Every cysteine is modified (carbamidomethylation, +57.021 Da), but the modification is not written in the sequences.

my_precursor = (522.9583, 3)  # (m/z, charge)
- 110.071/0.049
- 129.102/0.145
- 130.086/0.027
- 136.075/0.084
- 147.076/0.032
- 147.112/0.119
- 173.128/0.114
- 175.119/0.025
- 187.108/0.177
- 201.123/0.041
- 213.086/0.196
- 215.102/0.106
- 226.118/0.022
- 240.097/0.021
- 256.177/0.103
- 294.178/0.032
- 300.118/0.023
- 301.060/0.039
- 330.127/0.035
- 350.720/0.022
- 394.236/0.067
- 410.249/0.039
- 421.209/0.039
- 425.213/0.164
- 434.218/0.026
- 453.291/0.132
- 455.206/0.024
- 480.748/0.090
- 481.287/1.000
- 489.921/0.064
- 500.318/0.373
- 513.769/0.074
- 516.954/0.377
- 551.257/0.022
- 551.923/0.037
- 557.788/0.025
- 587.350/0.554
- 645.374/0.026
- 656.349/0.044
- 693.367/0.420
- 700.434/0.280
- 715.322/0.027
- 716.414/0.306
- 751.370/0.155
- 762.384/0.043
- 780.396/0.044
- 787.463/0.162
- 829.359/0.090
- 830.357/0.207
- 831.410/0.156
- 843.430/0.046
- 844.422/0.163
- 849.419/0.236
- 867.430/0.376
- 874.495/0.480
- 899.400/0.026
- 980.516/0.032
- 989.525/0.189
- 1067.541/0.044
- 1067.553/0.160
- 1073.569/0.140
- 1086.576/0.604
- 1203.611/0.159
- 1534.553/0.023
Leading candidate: RVPGAPDSSLSPQKK
Confidence in the match: almost certain
Elemental formula: C67H115N21O22 | Theoretical neutral mass: 1565.8526 Da | Explained intensity: 73% | From protein: S-adenosyl-L-methionine-dependent tRNA 4-demethylwyosine synthase TYW1 (Tyw1, Q8BJM7) | Taxon: Mus musculus | Precursor neutral mass: 1565.853 Da
Peaks accounted for: [(129.102, "y1-H2O"), (130.086, "y1-NH3"), (147.112, "y1"), (173.128, "int(SL-CO)"), (201.123, "int(SL)"), (213.086, "int(PD)"), (226.118, "int(PQ)"), (256.177, "b2"), (294.178, "y5 2+"), (300.118, "int(PDS)"), (350.720, "y6 2+"), (394.236, "y7 2+"), (410.249, "b4"), (425.213, "b9-H2O 2+"), (434.218, "b9 2+"), (453.291, "a5"), (481.287, "b5"), (500.318, "y4"), (516.954, "p-H2O 3+"), (587.350, "y5"), (656.349, "y13 2+"), (693.367, "b7"), (700.434, "y6"), (762.384, "b8-H2O"), (780.396, "b8"), (787.463, "y7"), (849.419, "b9-H2O"), (867.430, "b9"), (874.495, "y8"), (980.516, "b10"), (989.525, "y9"), (1067.553, "b11"), (1086.576, "y10")]

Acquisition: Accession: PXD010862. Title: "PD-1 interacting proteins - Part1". Material from Mus musculus was analysed. Cleavage enzyme: trypsin. The measurements were made on Orbitrap Fusion Lumos. Fragments with a clear isotope pattern were recalculated as singly charged ions.